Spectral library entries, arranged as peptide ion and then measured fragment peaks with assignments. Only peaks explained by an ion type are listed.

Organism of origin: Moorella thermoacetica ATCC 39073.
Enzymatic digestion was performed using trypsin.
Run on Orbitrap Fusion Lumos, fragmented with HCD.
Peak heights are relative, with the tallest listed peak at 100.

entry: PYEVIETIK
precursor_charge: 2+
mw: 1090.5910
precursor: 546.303
#mz	RA	assignment
129.102	23	y1-18
130.087	14	y1-17
136.076	27	imm. Y
147.113	29	y1
201.124	14	int EV-28
229.119	12	int EV
233.129	100	a2
260.197	26	y2
261.123	35	b2
342.205	8	int EVI
361.245	20	y3
390.165	30	b3
392.179	9	int YEV
489.233	16	b4
490.286	16	y4
603.376	23	y5
702.440	33	y6
813.475	11	y7-18
831.483	97	y7
994.545	86	y8
Confidence in the match: very high, 99%

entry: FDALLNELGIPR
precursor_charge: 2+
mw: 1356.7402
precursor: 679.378
#mz	RA	assignment
120.081	19	imm. F
157.134	7	int AL-28
175.119	8	y1
185.129	6	int AL
187.071	2	int DA
228.134	3	int LN
235.108	12	a2
244.092	3	int NE
255.145	10	y2-17
263.103	54	b2
272.172	47	y2
300.156	11	int DAL
334.140	73	b3
357.177	5	int LNE
385.256	6	y3
413.241	4	int DALL
414.199	4	int NELG
419.230	12	a4
442.278	30	y4
447.225	11	b4
470.261	2	int LLNE
555.362	31	y5
657.322	3	b6-17
666.398	3	y6-18
684.405	22	y6
781.425	6	y7-17
786.373	2	b7-17
798.447	99	y7
803.400	2	b7
894.506	5	y8-17
911.532	100	y8
1024.617	28	y9
1095.652	23	y10
1210.681	10	y11
Confidence in the match: very high, 99%

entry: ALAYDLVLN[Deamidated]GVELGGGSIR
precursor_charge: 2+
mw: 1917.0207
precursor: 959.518
#mz	RA	assignment
136.076	22	imm. Y
157.134	16	a2
171.113	5	int LG
175.119	18	y1
185.129	23	b2
185.165	6	int LV-28
201.124	7	int SI
213.160	5	int LV
229.118	11	int DL
256.165	19	b3
279.098	8	int YD
300.157	10	int ELG
350.135	22	int AYD
392.185	7	int YDL
399.225	6	int GVEL
516.245	9	b5-18
534.254	15	b5
546.301	12	y6
647.344	8	b6
659.393	11	y7
746.408	6	b7
788.431	10	y8
887.498	6	y9
944.518	69	y10
1041.522	7	y11-18
1042.522	9	y11-17
1059.544	87	y11
1154.620	7	y12-18
1172.627	100	y12
1271.693	32	y13
1384.785	14	y14
1499.805	13	y15
Confidence in the match: very high, 99%